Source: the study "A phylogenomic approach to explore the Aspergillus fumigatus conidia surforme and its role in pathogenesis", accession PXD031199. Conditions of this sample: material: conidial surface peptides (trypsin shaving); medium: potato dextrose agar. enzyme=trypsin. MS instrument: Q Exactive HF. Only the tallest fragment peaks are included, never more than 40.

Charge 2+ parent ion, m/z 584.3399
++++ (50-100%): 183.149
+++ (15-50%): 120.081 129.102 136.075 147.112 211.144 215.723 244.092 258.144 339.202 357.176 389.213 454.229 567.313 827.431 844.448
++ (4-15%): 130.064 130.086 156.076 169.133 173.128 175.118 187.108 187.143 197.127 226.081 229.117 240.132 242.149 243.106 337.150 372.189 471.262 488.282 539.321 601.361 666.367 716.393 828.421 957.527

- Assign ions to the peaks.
  y1	147.112
y3	389.213
y4	488.282
y5	601.361
y6	716.393
y7	844.448
y8	957.527
b2	211.144
b5	567.313
y1-H2O	129.102
y1-NH3	130.086
y2-NH3	258.144
y3-NH3	372.189
y4-NH3	471.262
y7-NH3	827.431
a2	183.149
internal DL	229.117
internal IQ	242.149
internal NQ	243.106
internal QD	244.092
internal PIQ	339.202
internal IQD	357.176
internal PIQD	454.229

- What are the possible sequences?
  1. IPIQDLVNQK (0.99)

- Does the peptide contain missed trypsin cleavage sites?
  None present.